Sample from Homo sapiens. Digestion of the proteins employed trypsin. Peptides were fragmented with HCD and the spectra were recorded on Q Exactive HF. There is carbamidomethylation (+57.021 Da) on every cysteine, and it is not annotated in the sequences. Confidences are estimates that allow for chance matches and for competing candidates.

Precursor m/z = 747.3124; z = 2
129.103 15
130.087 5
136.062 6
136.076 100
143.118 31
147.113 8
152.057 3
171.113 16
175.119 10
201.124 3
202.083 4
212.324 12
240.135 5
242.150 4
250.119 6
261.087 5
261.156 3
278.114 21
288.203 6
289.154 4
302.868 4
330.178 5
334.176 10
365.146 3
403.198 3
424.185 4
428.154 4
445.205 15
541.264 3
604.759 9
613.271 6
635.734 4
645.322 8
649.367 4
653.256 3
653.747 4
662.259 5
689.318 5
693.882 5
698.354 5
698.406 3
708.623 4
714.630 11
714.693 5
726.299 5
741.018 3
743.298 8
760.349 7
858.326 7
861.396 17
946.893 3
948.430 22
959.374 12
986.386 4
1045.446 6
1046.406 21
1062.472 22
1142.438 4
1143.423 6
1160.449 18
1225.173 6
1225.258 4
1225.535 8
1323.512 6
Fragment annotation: 147.11 is y1 +K, 261.16 is y2 +N, 428.15 is y3 +S(ph), 743.30 is y6 +SLD, 858.33 is y7 +D, 959.37 is y8 +T, 1046.41 is y9 +S, 1160.45 is y10 +N, 1323.51 is y11 +Y, 662.26 is y11²⁺, 171.11 is b2 +GL, 334.18 is b3 +Y, 129.10 is y1-H2O, 130.09 is y1-NH3, 330.18 is y3-H3PO4, 445.21 is y4-H3PO4, 645.32 is y6-H3PO4, 760.35 is y7-H3PO4, 861.40 is y8-H3PO4, 948.43 is y9-H3PO4, 1062.47 is y10-H3PO4, 1142.44 is y10-H2O, 1143.42 is y10-NH3, 1225.54 is y11-H3PO4, 613.27 is y11-H3PO4²⁺, 653.26 is y11-H2O²⁺, 653.75 is y11-NH3²⁺, 143.12 is a2, 201.12 is internal SL, 202.08 is internal NS, 250.12 is internal YN-CO, 278.11 is internal YN, 365.15 is internal YNS, 136.08 is Imm-Y
Match: GLYNSTDSLDS(ph)NK (confidence 0.99)
Mods: phosphorylation on S11; Precursor error: +1.3 ppm; Intensity explained: 74%; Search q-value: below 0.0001; Protein: Disks large-associated protein 2 (DLGAP2, Q9P1A6); Protein positions: 658-670; Order taken from the database: G1-L2, S8-D10